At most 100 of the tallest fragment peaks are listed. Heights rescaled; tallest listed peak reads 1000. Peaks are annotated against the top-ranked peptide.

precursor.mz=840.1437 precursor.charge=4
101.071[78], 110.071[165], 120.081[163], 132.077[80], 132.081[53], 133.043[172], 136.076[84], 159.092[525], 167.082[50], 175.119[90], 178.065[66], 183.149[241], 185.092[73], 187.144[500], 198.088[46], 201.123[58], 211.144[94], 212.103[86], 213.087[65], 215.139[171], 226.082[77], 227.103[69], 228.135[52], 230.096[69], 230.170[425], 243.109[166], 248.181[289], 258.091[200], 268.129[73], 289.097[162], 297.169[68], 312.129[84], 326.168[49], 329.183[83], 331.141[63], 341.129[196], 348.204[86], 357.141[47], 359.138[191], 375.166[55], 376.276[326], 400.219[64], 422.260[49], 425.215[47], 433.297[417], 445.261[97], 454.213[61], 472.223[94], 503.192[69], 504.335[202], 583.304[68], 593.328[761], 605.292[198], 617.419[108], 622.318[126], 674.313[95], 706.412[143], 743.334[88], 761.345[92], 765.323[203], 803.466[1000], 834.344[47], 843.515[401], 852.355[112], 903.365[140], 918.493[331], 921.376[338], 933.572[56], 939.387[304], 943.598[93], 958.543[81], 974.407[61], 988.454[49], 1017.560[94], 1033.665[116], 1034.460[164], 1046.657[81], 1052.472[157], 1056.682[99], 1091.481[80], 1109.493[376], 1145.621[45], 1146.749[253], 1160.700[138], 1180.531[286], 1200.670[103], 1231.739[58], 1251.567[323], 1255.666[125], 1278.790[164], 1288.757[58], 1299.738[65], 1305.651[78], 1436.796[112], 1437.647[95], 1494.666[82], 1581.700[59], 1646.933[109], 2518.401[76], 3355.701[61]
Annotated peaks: 376.276 = y1+ +K[+229.1629]; 433.297 = y2+ +G; 593.328 = y3+ +C[+57.0215]; 297.169 = y3++; 706.412 = y4+ +I; 803.466 = y5+ +P; 918.493 = y6+ +D; 1017.560 = y7+ +V; 1145.621 = y8+ +Q; 1305.651 = y9+ +C[+57.0215]; 445.261 = b2+ +[+229.1629]-SQ; 605.292 = b3+ +C[+57.0215]; 765.323 = b4+ +C[+57.0215]; 852.355 = b5+ +S; 939.387 = b6+ +S; 1052.472 = b7+ +L; 1109.493 = b8+ +G; 1180.531 = b9+ +A; 1251.567 = b10+ +A; 1437.647 = b11+ +W; 1494.666 = b12+ +G; 1581.700 = b13+ +S; 834.344 = b5-H2O+; 921.376 = b6-H2O+; 1034.460 = b7-H2O+; 1091.481 = b8-H2O+; 167.082 = int SP-H2O; 183.149 = int PI-CO; 185.092 = int SP; 187.144 = int TL-CO; 201.123 = int SL; 211.144 = int PI; 213.087 = int DP; 215.139 = int TL; 228.135 = int QV; 230.096 = int PC[+57.0215]-CO; 258.091 = int PC[+57.0215]; 289.097 = int QC[+57.0215]; 329.183 = int SLGA; 331.141 = int WGS; 341.129 = int PC[+57.0215]T-H2O; 359.138 = int PC[+57.0215]T; 472.223 = int PC[+57.0215]TL; 503.192 = int C[+57.0215]QVD; 101.071 = imm. Q; 133.043 = imm. C(cam); 159.092 = imm. W; 230.170 = cleaved tag
Proposed sequence: [+229.1629]-SQC[+57.0215]C[+57.0215]SSLGAAWGSPC[+57.0215]TLC[+57.0215]QVDPIC[+57.0215]GK[+229.1629] (high)
Mass error: -0.9 ppm | Explained intensity: 65% | Protein match: Fibrillin-1 (FBN1, P35555) | Location: 873-898

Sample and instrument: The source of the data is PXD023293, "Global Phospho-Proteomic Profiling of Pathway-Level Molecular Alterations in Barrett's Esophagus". Sample from Homo sapiens. The sample was digested using trypsin. Recorded on Q Exactive HF-X. Fragment peaks have been charge-reduced to 1+ wherever their charge could be determined.